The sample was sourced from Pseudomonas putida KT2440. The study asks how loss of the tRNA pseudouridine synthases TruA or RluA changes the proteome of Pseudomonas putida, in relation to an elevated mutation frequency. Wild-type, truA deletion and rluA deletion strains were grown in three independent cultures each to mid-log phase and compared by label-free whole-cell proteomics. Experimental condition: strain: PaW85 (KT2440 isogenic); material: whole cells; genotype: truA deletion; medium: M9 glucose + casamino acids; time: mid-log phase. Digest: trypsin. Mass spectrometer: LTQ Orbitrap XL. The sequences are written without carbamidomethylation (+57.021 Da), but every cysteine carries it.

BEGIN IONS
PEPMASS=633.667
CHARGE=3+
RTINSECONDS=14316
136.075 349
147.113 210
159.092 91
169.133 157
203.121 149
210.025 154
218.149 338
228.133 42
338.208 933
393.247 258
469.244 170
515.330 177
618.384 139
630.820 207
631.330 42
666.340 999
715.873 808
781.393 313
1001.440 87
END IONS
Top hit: (pyro)-QLLMVAGFDRYYQIAK
P(correct): 0.90
Mods: cyclisation to pyroglutamate on the N-terminus | Calculated monoisotopic mass: 1897.9760 Da | Explained intensity: 78% | Bonds covered: 6 of 15 | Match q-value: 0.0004 | Observed mass: 1897.979 Da
Assigned peaks: {"y11 2+": 666.340, "b3": 338.208, "y12 2+": 715.873, "immonium Y": 136.075, "y2": 218.149, "y13 2+": 781.393, "y1": 147.113, "y10 2+": 630.820, "b4": 469.244, "internal VAG": 228.133}